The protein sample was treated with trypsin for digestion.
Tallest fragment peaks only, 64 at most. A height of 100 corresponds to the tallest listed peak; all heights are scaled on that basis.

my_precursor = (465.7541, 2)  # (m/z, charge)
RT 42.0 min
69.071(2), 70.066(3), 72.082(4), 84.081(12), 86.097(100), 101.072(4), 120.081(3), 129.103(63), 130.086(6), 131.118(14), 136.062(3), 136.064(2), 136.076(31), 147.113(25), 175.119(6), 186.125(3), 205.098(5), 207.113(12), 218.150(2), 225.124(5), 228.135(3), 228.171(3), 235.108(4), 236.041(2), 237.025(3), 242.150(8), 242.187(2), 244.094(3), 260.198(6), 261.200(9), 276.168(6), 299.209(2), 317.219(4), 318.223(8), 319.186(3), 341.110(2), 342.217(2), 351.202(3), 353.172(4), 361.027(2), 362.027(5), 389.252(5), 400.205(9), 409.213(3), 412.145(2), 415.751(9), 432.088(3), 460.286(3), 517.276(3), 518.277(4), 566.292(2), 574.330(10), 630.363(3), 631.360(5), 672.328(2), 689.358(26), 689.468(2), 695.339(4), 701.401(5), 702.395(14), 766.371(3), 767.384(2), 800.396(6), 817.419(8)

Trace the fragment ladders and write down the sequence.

From precursor m/z 465.7541 and charge 2+, the neutral mass comes to 929.494 Da.

y ions read from the C-terminal end; the starting point is water plus a proton (19.018):
y1 175.119: +156.101 = R
y2 276.168: +101.049 = T
y3 389.252: +113.084 = L/I
y4 460.286: +71.034 = A
y5 574.330: +114.044 = N
y6 689.358: +115.028 = D
y7 817.419: +128.061 = Q
What is left from the last y ion to MH+: 113.08 = L/I

So the match is IQDNALTR, and its mass works out to 929.493 Da. Note that the steps do not separate L from I.

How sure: 99%
Marked peaks: 175.119 = y1, 276.168 = y2, 389.252 = y3, 460.286 = y4, 574.330 = y5, 689.358 = y6, 817.419 = y7, 409.213 = y7(2+), 242.150 = b2, 672.328 = y6-NH3, 800.396 = y7-NH3, 400.205 = y7-H2O(2+), 225.124 = b2-NH3, 86.097 = L/I immonium, 101.072 = Q immonium
Probable co-eluting peptide: VKALAEAAR (2+, m/z 464.78): 228.171 = b2, 299.209 = b3, 517.276 = y5, 630.363 = y6, 701.401 = y7